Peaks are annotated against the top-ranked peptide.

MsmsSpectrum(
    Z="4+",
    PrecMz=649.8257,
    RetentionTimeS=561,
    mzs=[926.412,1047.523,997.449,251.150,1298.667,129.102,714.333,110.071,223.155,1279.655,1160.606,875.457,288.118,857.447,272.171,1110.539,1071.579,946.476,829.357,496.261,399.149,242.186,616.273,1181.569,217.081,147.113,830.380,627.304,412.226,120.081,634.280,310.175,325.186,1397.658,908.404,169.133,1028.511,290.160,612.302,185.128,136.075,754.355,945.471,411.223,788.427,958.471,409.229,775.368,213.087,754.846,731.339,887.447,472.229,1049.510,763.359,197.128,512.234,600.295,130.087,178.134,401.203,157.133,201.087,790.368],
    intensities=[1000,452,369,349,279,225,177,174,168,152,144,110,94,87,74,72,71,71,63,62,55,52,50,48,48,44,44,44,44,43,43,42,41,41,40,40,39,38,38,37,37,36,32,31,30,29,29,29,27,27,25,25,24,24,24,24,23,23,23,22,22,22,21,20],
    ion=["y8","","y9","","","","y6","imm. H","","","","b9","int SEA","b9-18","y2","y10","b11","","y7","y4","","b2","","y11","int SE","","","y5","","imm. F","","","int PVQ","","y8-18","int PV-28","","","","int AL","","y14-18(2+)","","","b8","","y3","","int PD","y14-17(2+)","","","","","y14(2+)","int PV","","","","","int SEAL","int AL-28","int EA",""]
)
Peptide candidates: {"LKPSASFGSPVQSEALAPDSMSHPR": "99%"}
Molecular formula: C112H178N32O37S
Theoretical neutral mass: 2595.2751 Da
Error: -0.6 ppm
Explained intensity: 53%
Cleavages seen: 14 of 24
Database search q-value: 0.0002
Observed mass: 2595.274 Da
Order not fixed by the main ion series: L1-K2, P3-G8, P10-V11, Q12-E14, P24-R25

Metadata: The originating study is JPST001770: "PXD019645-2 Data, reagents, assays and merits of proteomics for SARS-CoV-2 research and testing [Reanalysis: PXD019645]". The digestion used trypsin. Analysis was carried out on Orbitrap Fusion Lumos.